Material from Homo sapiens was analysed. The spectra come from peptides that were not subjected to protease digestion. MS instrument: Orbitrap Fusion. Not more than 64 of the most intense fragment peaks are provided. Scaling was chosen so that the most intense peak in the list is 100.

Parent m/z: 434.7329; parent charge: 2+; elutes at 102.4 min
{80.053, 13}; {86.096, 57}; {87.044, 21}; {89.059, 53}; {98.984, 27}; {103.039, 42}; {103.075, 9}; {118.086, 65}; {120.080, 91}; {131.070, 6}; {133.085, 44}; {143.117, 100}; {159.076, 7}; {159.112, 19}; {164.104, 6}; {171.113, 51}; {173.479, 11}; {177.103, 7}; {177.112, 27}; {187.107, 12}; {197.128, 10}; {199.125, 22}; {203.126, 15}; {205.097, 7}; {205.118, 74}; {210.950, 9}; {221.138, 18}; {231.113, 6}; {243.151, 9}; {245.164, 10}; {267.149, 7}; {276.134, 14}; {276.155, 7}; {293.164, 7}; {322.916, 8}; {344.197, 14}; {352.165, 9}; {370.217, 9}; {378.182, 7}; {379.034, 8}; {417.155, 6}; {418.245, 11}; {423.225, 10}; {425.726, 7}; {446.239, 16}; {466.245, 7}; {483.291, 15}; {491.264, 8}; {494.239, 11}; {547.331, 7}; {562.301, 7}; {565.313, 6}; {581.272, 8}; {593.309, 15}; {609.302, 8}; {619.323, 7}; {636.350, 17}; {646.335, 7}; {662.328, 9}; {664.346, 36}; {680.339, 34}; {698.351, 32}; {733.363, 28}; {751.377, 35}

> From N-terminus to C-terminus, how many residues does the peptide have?
The peptide has 9 residues.

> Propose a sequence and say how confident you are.
GLAGFFASV, probability 0.99

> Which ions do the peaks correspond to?
118.086	y_1 +V
205.118	y_2 +S
276.155	y_3 +A
423.225	y_4 +F
698.351	y_7 +AGF
171.113	b_2 +GL
446.239	b_5 +AGF
593.309	b_6 +F
664.346	b_7 +A
751.377	b_8 +S
187.107	y_2-18
609.302	y_6-18
680.339	y_7-18
646.335	b_7-18
733.363	b_8-18
143.117	a_2
418.245	a_5
565.313	a_6
636.350	a_7
425.726	precursor-18^2
159.076	int AS
177.103	int GF-28
205.097	int GF
276.134	int AGF
352.165	int GFF
86.096	immonium L/I
120.080	immonium F